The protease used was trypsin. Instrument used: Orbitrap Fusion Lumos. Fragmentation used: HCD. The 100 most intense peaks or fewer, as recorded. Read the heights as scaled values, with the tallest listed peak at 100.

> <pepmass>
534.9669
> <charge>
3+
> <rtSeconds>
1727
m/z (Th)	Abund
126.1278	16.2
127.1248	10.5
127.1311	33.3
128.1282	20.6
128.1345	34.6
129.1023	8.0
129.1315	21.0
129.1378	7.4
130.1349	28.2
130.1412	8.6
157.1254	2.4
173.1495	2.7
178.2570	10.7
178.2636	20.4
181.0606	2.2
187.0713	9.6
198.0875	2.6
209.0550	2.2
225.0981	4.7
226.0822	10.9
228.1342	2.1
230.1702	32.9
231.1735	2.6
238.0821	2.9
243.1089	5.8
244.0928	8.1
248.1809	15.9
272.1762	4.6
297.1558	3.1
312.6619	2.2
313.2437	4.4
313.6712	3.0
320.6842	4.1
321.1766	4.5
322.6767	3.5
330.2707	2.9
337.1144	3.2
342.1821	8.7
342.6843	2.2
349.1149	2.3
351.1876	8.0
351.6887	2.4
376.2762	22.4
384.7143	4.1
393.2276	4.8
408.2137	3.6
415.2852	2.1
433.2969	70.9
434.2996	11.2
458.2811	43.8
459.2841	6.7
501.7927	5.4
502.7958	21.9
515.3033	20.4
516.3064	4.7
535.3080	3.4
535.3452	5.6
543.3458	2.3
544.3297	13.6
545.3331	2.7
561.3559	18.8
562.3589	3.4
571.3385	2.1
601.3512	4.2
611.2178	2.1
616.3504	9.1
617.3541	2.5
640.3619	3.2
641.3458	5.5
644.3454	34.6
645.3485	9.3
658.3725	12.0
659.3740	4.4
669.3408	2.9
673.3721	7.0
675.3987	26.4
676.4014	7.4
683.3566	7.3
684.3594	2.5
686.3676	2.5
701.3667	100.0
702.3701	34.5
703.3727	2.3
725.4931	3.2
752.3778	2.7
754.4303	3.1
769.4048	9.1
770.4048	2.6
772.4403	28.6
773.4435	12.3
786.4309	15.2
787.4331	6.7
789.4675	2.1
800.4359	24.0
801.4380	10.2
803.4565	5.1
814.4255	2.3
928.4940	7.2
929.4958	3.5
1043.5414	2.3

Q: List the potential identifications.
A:
  [+229.1629]-K[+100.0160]GEGVQNQGK[+229.1629]	0.90

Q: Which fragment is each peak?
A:
ion	m/z
reporter	126.1278
reporter	127.1248
reporter	127.1311
reporter	128.1282
reporter	128.1345
reporter	129.1315
reporter	129.1378
reporter	130.1349
reporter	130.1412
internal GE	187.0713
internal GEG-H2O	226.0822
internal VQ	228.1342
cleaved tag	230.1702
cleaved tag isotope	231.1735
internal QN	243.1089
internal GEG	244.0928
b3-H2O++	313.6712
b3++	322.6767
b4-H2O++	342.1821
b4-H2O++ isotope	342.6843
b4++	351.1876
b4++ isotope	351.6887
y1	376.2762
y2-H2O	415.2852
y2	433.2969
y2 isotope	434.2996
b1	458.2811
b1 isotope	459.2841
b2	515.3033
b2 isotope	516.3064
y3-H2O	543.3458
y3-NH3	544.3297
y3-NH3 isotope	545.3331
y3	561.3559
y3 isotope	562.3589
a3	616.3504
a3 isotope	617.3541
b3	644.3454
b3 isotope	645.3485
y4-NH3	658.3725
y4-NH3 isotope	659.3740
a4	673.3721
y4	675.3987
y4 isotope	676.4014
b4-H2O	683.3566
b4-H2O isotope	684.3594
b4	701.3667
b4 isotope	702.3701
b4 2nd isotope	703.3727
a5	772.4403
a5 isotope	773.4435
y5-NH3	786.4309
y5-NH3 isotope	787.4331
b5	800.4359
b5 isotope	801.4380
y5	803.4565
b6	928.4940
b6 isotope	929.4958

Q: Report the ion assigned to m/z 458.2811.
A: The peak at m/z 458.2811 is assigned to b1, which represents the first residue (K), charge 1+.

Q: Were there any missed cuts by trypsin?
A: No missed sites.